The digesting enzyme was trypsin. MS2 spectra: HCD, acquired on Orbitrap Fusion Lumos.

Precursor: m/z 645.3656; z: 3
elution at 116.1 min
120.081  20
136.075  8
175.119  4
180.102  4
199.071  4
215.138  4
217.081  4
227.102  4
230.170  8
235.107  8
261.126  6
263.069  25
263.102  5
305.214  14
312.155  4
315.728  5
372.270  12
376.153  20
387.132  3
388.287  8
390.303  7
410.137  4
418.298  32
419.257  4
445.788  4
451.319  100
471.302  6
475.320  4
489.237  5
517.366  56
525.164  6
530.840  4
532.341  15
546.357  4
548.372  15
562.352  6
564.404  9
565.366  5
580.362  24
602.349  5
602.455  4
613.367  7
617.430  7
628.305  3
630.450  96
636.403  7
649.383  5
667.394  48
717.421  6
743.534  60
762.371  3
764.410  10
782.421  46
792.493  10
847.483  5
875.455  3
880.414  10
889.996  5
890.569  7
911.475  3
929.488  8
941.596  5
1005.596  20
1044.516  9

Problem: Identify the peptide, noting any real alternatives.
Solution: (+304.21)-IVLLM(+15.99)DFDSEK(+304.21) - 0.99

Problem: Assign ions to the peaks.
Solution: 120.081: imm F, 199.071: SE-H2O internal, 217.081: SE internal, 235.107: DF-CO internal, 261.126: LM(+15.99) internal, 263.069: M(+15.99)D internal, 263.102: DF internal, 305.214: cleaved tag, 376.153: LM(+15.99)D internal, 390.303: a1, 410.137: M(+15.99)DF internal, 418.298: b1, 451.319: y1, 489.237: LLM(+15.99)D internal, 517.366: b2, 525.164: M(+15.99)DFD internal, 562.352: y2-H2O, 580.362: y2, 602.455: a3, 630.450: b3, 649.383: y3-H2O, 667.394: y3, 743.534: b4, 764.410: y4-H2O, 782.421: y4, 890.569: b5, 911.475: y5-H2O, 929.488: y5, 941.596: b6-CH4SO, 1005.596: b6, 1044.516: y6

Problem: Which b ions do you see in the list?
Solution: b1, b2, b3, b4, b5 and b6.

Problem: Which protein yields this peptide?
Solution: Vacuolar protein sorting-associated protein 41 homolog (VPS41, P49754), residues 556 to 566.

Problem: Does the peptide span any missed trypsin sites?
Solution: Count: 0.